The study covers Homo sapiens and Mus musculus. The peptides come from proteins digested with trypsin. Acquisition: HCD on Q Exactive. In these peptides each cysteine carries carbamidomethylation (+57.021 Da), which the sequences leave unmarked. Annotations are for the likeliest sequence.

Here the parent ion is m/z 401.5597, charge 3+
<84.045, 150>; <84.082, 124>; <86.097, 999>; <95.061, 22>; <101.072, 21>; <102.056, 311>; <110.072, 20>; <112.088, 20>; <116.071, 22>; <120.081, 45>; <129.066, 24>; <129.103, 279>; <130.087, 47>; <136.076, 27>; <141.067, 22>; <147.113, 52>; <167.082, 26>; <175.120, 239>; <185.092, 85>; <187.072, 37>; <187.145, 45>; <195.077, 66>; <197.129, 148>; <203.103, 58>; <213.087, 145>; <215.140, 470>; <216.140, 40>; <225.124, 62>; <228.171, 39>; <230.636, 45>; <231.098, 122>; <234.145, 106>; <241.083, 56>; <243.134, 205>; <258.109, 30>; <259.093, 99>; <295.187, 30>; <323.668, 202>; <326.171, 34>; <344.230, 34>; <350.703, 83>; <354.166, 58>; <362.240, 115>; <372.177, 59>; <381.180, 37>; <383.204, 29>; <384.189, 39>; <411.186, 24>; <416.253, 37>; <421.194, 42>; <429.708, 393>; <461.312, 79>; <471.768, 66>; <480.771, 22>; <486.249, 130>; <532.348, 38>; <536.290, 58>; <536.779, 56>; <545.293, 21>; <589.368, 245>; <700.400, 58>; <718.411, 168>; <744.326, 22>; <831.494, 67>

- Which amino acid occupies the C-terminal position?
  Lysine [K].

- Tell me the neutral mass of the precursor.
  The m/z less the proton mass (1.00728), all multiplied by 3, is 1201.657 Da.

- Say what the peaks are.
  147.113 y1 +K, 234.145 y2 +S, 362.240 y3 +K, 461.312 y4 +V, 532.348 y5 +A, 589.368 y6 +G, 295.187 y6++, 718.411 y7 +E, 831.494 y8 +L, 416.253 y8++, 480.771 y9++ +E, 545.293 y10++ +Q[+0.9840], 243.134 b2 +LQ[+0.9840], 372.177 b3 +E, 129.103 y1-H2O, 130.087 y1-NH3, 344.230 y3-H2O, 700.400 y7-H2O, 350.703 y7-H2O++, 471.768 y9-H2O++, 536.290 y10-H2O++, 536.779 y10-NH3++, 225.124 b2-H2O, 354.166 b3-H2O, 215.140 a2, 101.072 int(GA-CO), 129.066 int(GA), 187.072 int(EG), 228.171 int(VK), 231.098 int(Q[+0.9840]E-CO), 241.083 int(Q[+0.9840]E-H2O), 258.109 int(EGA), 259.093 int(Q[+0.9840]E), 84.045 immonium E-H2O, 84.082 immonium K-NH3, 86.097 immonium L/I, 102.056 immonium E

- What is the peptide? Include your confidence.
  LQ[+0.9840]ELEGAVKSK
Posterior probability: 0.99

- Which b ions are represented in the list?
  b2 and b3.

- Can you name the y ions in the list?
  y1, y2, y3, y4, y5, y6, y7, y8, y9 and y10.

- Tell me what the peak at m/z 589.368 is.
  m/z 589.368: y6, the last 6 residues (GAVKSK), charge 1+.